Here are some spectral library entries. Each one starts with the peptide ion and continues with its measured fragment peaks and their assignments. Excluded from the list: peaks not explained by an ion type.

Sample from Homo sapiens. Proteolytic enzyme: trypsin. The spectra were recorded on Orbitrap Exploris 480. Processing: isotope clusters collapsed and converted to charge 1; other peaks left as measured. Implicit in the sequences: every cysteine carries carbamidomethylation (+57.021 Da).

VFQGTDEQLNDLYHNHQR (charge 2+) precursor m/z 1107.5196
247.144 : 30 b2
286.151 : 8 y2-NH3
303.177 : 65 y2
333.155 : 8 internal FQG
373.135 : 7 internal DEQ
375.202 : 21 b3
402.161 : 20 internal QGTD
432.224 : 9 b4
440.236 : 68 y3
537.252 : 15 y4-NH3
554.279 : 84 y4
648.299 : 14 b6
674.312 : 11 y5-NH3
691.338 : 100 y5
759.329 : 8 b7-H2O
777.342 : 10 b7
778.345 : 10 b7 iso1
854.401 : 47 y6
905.398 : 10 b8
967.488 : 57 y7
975.945 : 8 y16-NH3++
1082.509 : 27 y8
1179.533 : 8 y9-NH3
1196.556 : 35 y9
1247.556 : 7 b11
1309.639 : 21 y10
1420.676 : 7 y11-NH3
1437.697 : 10 y11
1549.723 : 8 y12-NH3
1566.737 : 8 y12
Certainty: 99%

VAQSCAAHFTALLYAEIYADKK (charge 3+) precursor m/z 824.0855
171.113 : 88 b2
200.103 : 15 internal AQ
201.087 : 10 internal AE
207.113 : 11 internal YA-CO
216.097 : 8 internal QS
235.108 : 16 internal YA
243.133 : 7 internal EI
244.129 : 14 internal DK
249.159 : 16 internal LY-CO
275.208 : 56 y2
277.155 : 11 internal LY
299.171 : 20 b3
314.171 : 8 internal AEI
315.166 : 15 internal ADK
350.135 : 10 internal YAD
364.150 : 18 internal YAE
390.235 : 17 y3
461.272 : 28 y4
477.234 : 14 internal LYAE
478.231 : 10 internal YADK
528.243 : 12 b10-H2O++
537.244 : 16 b10++
550.789 : 16 y9++
563.759 : 33 b11-H2O++
572.764 : 28 b11++
607.328 : 9 y10++
624.335 : 57 y5
629.306 : 29 b12++
685.847 : 19 b13++
737.419 : 37 y6
767.378 : 24 b14++
791.066 : 14 y21+++
818.413 : 11 precursor-NH3+++
848.458 : 8 y7-H2O
866.461 : 55 y7
891.976 : 13 y15++
937.498 : 98 y8
963.011 : 9 y17++
963.518 : 13 y17++ iso1
972.441 : 13 b9
1043.025 : 16 y18++
1073.486 : 13 b10
1086.543 : 43 y19++
1100.563 : 100 y9
1126.509 : 9 b11-H2O
1141.557 : 11 y20-H2O++
1142.058 : 20 y20-NH3++
1144.518 : 54 b11
1186.088 : 18 y21++
1213.647 : 40 y10
1257.603 : 50 b12
1326.734 : 12 y11
1370.691 : 30 b13
1397.770 : 9 y12
1498.815 : 9 y13
1645.877 : 8 y14
Certainty: 99%